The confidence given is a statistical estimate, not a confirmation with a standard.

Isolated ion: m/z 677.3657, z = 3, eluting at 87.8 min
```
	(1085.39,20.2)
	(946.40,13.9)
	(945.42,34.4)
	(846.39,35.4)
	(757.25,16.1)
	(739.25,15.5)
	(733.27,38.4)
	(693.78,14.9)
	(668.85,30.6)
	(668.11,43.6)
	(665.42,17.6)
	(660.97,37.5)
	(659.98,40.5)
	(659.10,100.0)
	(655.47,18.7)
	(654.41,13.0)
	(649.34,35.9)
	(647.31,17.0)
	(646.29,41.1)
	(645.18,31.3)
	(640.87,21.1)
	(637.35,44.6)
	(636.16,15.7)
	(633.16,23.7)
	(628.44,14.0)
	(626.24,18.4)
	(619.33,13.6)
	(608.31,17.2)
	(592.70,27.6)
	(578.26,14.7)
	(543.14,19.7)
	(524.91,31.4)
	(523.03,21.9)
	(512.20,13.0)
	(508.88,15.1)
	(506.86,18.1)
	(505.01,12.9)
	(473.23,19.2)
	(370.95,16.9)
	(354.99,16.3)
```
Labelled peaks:
646.29,y6
733.27,y7
846.39,y8
945.42,y9
473.23,y9^2
523.03,y10^2
637.35,y13^2
693.78,y14^2
757.25,b7
1085.39,b11
543.14,b11^2
592.70,b12^2
649.34,b13^2
626.24,b6-18
739.25,b7-18
647.31,y6 13C
946.40,y9 13C
Suggested sequence: ENVTSIIGN[+0.9840]GVVLSPAALM[+15.9949]K (confidence 0.90)
Mods: deamidation on N9 and oxidation on M19
Molecular formula: C88H152N22O30S
Mass error: -0.6 ppm
Explained intensity: 43%
Cleavages seen: 7 of 19
Protein's organism: Escherichia coli
Order not shown by the fragments: E1-I6, G8-G10, P15-K20

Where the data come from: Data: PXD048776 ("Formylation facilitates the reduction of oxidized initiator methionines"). Material from Escherichia coli was analysed. Conditions of this sample: method: C18 nanoLC, Orbitrap Fusion Lumos, positive mode, DDA CID. Digestion protease: trypsin. Fragmentation = CID. Fragment m/z values are accurate only to about 0.5.